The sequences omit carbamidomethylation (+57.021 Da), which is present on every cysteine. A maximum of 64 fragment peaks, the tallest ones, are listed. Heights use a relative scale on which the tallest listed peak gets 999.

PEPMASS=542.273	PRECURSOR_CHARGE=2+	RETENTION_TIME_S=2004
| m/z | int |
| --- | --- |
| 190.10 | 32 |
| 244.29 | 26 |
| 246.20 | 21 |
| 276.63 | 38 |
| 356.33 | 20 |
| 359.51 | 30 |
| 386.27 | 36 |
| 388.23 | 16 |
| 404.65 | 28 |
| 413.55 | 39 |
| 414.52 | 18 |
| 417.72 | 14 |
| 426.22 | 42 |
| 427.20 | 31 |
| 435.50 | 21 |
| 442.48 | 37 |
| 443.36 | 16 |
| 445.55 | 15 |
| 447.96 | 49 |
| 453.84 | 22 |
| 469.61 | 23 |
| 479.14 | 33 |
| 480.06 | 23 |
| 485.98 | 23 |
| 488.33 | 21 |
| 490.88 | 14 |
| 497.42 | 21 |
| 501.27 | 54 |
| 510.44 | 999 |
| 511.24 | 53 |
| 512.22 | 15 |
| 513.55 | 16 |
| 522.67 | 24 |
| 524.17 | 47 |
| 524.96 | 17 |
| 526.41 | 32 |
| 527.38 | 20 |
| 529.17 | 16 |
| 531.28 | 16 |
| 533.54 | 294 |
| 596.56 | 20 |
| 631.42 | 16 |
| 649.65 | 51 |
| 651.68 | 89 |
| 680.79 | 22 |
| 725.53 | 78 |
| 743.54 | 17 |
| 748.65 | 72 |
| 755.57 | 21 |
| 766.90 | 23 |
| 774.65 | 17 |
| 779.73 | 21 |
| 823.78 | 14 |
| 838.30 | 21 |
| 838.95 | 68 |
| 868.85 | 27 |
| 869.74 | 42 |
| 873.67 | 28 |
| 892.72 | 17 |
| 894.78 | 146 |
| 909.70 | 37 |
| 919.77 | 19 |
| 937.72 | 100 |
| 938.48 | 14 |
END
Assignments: 359.51 [y3], 651.68 [y5], 779.73 [y6], 894.78 [y7], 725.53 [b5], 937.72 [b7], 909.70 [a7], 533.54 [precursor-H2O(2+)]
Suggested sequence: (ac)-M(ox)DKYELVK (almost certain)
Chemical formula: C48H78N10O16S; Calculated monoisotopic mass: 1082.5318 Da; Explained intensity: 24%; Order taken from the database: Y4-E5, L6-V7

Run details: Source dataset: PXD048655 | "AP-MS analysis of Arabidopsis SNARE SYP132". The specimen is from Arabidopsis thaliana. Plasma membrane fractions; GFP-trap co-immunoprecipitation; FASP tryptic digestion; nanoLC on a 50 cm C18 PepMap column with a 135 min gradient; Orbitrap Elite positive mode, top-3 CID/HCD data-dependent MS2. Sample details: material: plasma membrane fraction, GFP-trap co-immunoprecipitate. Digestion was done with trypsin. Tandem mass spectra were obtained on LTQ Orbitrap Elite by means of CID fragmentation. Fragment masses are of low resolution, good to about 0.5 m/z.